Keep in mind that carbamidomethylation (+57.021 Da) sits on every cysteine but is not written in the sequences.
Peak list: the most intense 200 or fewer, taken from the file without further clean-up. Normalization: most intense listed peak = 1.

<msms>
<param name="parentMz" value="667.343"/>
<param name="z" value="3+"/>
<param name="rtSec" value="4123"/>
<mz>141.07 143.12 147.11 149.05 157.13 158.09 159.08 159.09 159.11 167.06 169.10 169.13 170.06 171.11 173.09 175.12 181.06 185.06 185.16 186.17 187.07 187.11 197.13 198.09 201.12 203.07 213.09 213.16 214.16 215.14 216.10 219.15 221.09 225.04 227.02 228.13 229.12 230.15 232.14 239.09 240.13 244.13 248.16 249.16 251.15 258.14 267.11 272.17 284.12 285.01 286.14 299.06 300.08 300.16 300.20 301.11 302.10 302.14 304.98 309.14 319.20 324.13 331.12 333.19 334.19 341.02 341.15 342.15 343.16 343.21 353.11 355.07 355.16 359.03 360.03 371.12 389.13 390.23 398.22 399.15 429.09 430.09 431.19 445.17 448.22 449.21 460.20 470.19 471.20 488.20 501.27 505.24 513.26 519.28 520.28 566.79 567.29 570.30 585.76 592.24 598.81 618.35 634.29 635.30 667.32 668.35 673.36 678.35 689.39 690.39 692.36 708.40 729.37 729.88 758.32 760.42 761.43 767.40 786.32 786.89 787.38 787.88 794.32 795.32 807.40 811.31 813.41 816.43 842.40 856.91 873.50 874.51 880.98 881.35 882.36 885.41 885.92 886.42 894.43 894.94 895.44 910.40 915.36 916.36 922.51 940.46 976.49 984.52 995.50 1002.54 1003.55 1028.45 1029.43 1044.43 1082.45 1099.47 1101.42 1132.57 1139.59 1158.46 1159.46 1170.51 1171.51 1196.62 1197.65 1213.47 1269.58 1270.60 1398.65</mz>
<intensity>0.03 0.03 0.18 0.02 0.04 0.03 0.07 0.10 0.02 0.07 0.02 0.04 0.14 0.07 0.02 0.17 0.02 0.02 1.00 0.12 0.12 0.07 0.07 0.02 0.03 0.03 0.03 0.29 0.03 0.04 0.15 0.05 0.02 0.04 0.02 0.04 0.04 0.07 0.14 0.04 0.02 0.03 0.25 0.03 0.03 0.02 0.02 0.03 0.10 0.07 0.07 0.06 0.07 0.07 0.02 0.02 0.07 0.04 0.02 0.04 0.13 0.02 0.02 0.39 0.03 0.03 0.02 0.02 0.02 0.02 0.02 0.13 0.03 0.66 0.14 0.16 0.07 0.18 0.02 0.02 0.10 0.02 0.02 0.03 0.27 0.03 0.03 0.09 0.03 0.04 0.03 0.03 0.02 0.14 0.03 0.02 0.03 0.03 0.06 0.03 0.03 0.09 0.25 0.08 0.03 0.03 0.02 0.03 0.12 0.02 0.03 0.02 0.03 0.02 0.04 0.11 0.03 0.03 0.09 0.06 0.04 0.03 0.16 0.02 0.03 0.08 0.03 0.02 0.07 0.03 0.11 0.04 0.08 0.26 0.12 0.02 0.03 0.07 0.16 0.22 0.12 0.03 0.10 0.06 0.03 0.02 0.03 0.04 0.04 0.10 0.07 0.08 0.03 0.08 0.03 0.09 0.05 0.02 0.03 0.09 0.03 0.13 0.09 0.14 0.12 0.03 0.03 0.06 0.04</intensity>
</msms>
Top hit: LVSQDNFGHELAAVEAATK
Conf.: 0.99
Not ruled out: -
Mods: none; Share of listed intensity explained: 36%; Backbone bonds with an ion: 16 of 18; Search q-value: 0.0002; Source protein: Uncharacterized protein (DPMN_099624, A0A9D4R7U4); Residues: 12-30; Species: Dreissena polymorpha
Annotated peaks: 147.11 -> y(1), 248.16 -> y(2), 319.20 -> y(3), 390.23 -> y(4), 519.28 -> y(5), 618.35 -> y(6), 689.39 -> y(7), 760.42 -> y(8), 873.50 -> y(9), 1002.54 -> y(10), 1139.59 -> y(11), 570.30 -> y(11)²⁺, 1196.62 -> y(12), 598.81 -> y(12)²⁺, 729.37 -> y(14)²⁺, 786.89 -> y(15)²⁺, 894.43 -> y(17)²⁺, 213.16 -> b(2), 300.20 -> b(3), 230.15 -> y(2)-H2O, 187.11 -> y(4)-NH3²⁺, 501.27 -> y(5)-H2O, 842.40 -> y(16)-NH3²⁺, 885.92 -> y(17)-NH3²⁺, 185.16 -> a(2), 244.13 -> int(AAT), 324.13 -> int(GHE), 331.12 -> int(SQD), 342.15 -> int(FGH), 445.17 -> int(SQDN), 471.20 -> int(FGHE), 186.17 -> a(2) iso1, 214.16 -> b(2) iso1, 249.16 -> y(2) iso1, 690.39 -> y(7) iso1, 729.88 -> y(14)²⁺ iso1, 761.43 -> y(8) iso1, 787.38 -> y(15)²⁺ iso1, 787.88 -> y(15)²⁺ iso2, 874.51 -> y(9) iso1, 886.42 -> y(17)-NH3²⁺ iso1, 894.94 -> y(17)²⁺ iso1, 895.44 -> y(17)²⁺ iso2, 1003.55 -> y(10) iso1

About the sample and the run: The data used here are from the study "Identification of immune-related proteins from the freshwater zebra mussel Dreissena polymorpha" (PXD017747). The origin of the sample is Dreissena polymorpha. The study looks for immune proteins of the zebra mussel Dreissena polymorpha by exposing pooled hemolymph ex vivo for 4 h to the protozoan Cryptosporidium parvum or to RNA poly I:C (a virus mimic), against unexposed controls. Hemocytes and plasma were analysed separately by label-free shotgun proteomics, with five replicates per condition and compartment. The protease used was trypsin. Which instrument? Q Exactive HF.